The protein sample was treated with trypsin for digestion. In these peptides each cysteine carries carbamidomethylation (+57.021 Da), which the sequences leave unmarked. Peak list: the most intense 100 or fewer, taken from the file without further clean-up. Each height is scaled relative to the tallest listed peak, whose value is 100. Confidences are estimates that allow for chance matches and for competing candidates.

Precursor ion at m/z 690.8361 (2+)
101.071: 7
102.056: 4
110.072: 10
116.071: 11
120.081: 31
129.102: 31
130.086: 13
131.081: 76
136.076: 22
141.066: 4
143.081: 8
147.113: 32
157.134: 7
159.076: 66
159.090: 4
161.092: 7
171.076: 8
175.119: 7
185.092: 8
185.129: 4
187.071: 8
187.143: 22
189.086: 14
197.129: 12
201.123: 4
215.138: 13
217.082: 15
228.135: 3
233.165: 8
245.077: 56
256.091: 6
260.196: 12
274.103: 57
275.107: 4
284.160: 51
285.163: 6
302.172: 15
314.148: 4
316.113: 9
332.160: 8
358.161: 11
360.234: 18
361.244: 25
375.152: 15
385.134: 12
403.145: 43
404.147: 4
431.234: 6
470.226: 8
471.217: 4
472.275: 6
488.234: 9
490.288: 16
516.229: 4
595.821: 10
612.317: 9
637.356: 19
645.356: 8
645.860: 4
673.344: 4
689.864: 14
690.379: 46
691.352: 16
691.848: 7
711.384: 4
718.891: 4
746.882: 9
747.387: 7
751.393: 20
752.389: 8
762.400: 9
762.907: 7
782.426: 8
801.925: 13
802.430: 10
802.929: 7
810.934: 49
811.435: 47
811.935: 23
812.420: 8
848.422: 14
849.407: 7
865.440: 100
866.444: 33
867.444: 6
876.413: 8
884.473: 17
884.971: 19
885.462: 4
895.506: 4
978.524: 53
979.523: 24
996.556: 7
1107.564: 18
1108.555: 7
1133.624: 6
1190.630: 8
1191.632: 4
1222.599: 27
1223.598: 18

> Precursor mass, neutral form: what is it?
M = (m/z − 1.00728) × 2 = 1379.658 Da.

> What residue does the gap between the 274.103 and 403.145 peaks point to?
It works out to 129.042, which fits glutamate (E) (residue mass 129.043).

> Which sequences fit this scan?
SADEINNFETLK 0.99

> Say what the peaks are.
102.056 [immonium E]; 120.081 [immonium F]; 129.102 [y1-H2O]; 130.086 [y1-NH3]; 131.081 [a2]; 141.066 [b2-H2O]; 147.113 [y1]; 159.076 [b2]; 187.071 [int(AD)]; 187.143 [int(TL-CO)]; 197.129 [int(TL-H2O)]; 215.138 [int(TL)]; 217.082 [int(DE-CO)]; 228.135 [int(IN)]; 245.077 [int(DE)]; 256.091 [b3-H2O]; 260.196 [y2]; 274.103 [b3]; 275.107 [b3 13C]; 316.113 [int(ADE)]; 358.161 [int(DEI)]; 361.244 [y3]; 375.152 [a4]; 385.134 [b4-H2O]; 403.145 [b4]; 404.147 [b4 13C]; 471.217 [int(EINN)]; 472.275 [y4-H2O]; 488.234 [a5]; 490.288 [y4]; 516.229 [b5]; 637.356 [y5]; 751.393 [y6]; 848.422 [y7-NH3]; 865.440 [y7]; 866.444 [y7 13C]; 867.444 [y7 13C2]; 978.524 [y8]; 979.523 [y8 13C]; 1107.564 [y9]; 1222.599 [y10]; 1223.598 [y10 13C]
Further peaks fit a co-eluting peptide: STIFPSFVGHTIAVHDGRK [z=3] - 189.086 [b2]; 302.172 [b3]; 360.234 [y3]; 612.317 [y5]; 711.384 [y6]; 782.426 [y7]; 895.506 [y8]; 996.556 [y9]; 1133.624 [y10]; 1190.630 [y11]